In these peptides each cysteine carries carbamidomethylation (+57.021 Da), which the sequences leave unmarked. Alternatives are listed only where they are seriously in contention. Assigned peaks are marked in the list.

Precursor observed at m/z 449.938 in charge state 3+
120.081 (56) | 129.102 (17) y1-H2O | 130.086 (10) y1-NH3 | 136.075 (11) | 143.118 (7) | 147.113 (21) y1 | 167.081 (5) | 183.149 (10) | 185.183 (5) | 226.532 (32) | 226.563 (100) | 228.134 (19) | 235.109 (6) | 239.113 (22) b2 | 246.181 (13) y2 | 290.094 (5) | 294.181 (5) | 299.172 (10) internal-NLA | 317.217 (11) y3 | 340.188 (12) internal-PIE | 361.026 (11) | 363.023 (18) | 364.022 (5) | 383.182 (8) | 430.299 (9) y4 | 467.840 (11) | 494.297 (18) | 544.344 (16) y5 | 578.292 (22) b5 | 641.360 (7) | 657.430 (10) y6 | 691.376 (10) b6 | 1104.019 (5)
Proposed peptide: THPIELLNLAVK (confident, 99%)
Modifications: none
Observed mass: 1346.792 Da

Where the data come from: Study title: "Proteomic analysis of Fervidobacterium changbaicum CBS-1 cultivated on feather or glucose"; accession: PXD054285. The sample was taken from Fervidobacterium changbaicum. Sample conditions: strain: CBS-1; genome: CP026721. The proteins underwent trypsin digestion. Data were collected on Orbitrap Exploris 480.